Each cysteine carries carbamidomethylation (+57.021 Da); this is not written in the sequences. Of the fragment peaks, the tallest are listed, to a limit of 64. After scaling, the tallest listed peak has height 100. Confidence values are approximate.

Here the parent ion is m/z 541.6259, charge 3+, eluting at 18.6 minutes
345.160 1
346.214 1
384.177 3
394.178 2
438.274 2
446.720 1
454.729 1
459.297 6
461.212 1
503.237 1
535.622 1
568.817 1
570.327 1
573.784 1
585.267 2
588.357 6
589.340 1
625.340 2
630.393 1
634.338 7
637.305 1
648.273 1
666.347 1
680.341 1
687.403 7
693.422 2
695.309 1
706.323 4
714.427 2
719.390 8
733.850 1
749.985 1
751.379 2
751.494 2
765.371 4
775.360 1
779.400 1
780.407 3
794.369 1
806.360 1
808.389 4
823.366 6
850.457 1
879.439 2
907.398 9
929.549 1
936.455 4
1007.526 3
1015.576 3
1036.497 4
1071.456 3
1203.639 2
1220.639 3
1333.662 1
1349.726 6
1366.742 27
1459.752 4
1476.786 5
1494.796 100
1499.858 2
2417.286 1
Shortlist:
1. GAGAVDHSQLVELAQK | 0.99
Modified residues: none
Formula: C69H115N21O24
Calculated monoisotopic mass: 1621.8424 Da
Error: +8.3 ppm
Cleavages seen: 10 of 15
From protein: mitochondrial processing peptidase (AM587_10010230, W2LCI8)
Protein positions: 221-236
Precursor neutral mass: 1621.856 Da
Peak annotations: {"y3": 346.214, "y4": 459.297, "y6": 687.403, "y9": 1015.576, "y11++": 634.338, "y12": 1366.742, "y13++": 719.390, "y14": 1494.796, "b8": 695.309, "b9": 823.366, "b10": 936.455, "y5-H2O": 570.327, "y11-H2O++": 625.340, "y12-NH3": 1349.726, "y14-H2O": 1476.786, "b12-H2O++": 573.784, "precursor-H2O+++": 535.622}

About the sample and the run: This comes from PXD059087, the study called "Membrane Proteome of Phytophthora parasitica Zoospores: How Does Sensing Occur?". The sample originates from Phytophthora nicotianae. Experimental condition: material: zoospore flagella membrane fraction; time: zoospore stage; medium: V8 liquid medium, then 2% water agar for 7 days, zoospores released in water; extract: membrane-enriched (Mem-PER), SDS-PAGE gel band in-gel tryptic digest. Digestion was done with trypsin. These spectra were measured on timsTOF Pro.